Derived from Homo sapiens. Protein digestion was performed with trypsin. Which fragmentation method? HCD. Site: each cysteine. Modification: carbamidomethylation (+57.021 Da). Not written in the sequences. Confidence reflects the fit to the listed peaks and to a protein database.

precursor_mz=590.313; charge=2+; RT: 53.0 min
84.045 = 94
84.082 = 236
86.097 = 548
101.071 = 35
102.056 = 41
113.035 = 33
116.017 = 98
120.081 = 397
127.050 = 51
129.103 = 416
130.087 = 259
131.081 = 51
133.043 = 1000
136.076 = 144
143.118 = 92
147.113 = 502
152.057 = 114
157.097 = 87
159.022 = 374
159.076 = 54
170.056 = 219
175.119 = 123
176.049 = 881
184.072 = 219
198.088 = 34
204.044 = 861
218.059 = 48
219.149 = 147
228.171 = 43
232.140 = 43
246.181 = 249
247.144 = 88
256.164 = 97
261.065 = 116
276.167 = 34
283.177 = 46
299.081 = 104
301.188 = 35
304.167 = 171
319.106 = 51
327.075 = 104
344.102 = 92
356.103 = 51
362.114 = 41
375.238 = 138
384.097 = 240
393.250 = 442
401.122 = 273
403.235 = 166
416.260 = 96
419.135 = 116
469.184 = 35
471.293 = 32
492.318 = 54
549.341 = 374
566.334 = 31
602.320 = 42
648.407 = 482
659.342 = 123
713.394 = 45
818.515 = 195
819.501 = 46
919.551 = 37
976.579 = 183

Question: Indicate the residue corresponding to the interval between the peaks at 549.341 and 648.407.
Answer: The residue mass of valine (V) is 99.068, which matches the gap of 99.066.

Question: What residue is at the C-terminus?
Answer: K (lysine).

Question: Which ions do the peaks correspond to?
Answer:
m/z 84.082: Imm-K-NH3
m/z 86.097: Imm-L/I
m/z 120.081: Imm-F
m/z 129.103: y1-H2O
m/z 130.087: y1-NH3
m/z 131.081: int(GT-CO)
m/z 133.043: Imm-C(cam)
m/z 147.113: y1
m/z 157.097: int(VG)
m/z 159.076: int(GT)
m/z 176.049: a1
m/z 204.044: b1
m/z 219.149: int(VF-CO)
m/z 228.171: y2-H2O
m/z 246.181: y2
m/z 247.144: int(VF)
m/z 256.164: int(VGV)
m/z 261.065: b2
m/z 304.167: int(GVF)
m/z 344.102: b3-H2O
m/z 362.114: b3
m/z 375.238: y3-H2O
m/z 393.250: y3
m/z 401.122: b4-H2O
m/z 403.235: int(VGVF)
m/z 419.135: b4
m/z 492.318: y4
m/z 549.341: y5
m/z 648.407: y6
m/z 818.515: y8
m/z 976.579: y10

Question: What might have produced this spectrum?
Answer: [Carbamyl]-CGTGIVGVFVK - near certain, 99%

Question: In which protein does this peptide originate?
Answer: PDZ and LIM domain protein 1 (PDLIM1, O00151), residues 263 to 273.

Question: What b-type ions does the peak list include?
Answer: b1, b2, b3 and b4.